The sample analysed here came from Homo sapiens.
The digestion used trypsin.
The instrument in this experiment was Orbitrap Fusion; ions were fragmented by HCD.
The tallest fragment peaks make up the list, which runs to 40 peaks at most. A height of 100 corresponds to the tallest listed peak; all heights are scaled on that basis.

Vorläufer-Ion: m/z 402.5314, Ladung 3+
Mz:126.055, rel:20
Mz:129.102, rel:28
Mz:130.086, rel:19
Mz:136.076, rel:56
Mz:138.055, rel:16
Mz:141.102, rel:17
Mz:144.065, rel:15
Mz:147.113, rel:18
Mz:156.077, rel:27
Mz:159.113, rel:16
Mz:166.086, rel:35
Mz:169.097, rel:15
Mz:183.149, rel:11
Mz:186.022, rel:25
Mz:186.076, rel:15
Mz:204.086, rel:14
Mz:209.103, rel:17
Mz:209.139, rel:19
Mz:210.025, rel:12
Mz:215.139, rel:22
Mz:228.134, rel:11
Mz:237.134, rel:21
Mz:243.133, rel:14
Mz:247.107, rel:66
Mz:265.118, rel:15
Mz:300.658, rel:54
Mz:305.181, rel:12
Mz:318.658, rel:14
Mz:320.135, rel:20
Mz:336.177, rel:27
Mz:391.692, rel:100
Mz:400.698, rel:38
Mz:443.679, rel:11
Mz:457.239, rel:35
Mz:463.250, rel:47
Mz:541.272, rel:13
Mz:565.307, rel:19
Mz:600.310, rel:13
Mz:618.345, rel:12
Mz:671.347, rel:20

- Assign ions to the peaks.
  147.113 -> y1 +K; 305.181 -> y3 +GT; 463.250 -> y5 +GT; 600.310 -> y6 +H; 300.658 -> y6^2; 671.347 -> y7 +A; 336.177 -> y7^2; 400.698 -> y8^2 +E; 457.239 -> y9^2 +I; 129.102 -> y1-H2O; 130.086 -> y1-NH3; 391.692 -> y8-H2O^2; 265.118 -> a2; 209.103 -> int(AH); 215.139 -> int(IE-CO); 243.133 -> int(IE); 136.076 -> imm(Y)

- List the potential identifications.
  EYIEAHGTGTK - 99%

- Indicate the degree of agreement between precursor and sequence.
  A theoretical m/z of 402.5314 puts the error at 0.0 ppm.

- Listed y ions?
  y1, y3, y5, y6, y7, y8 and y9.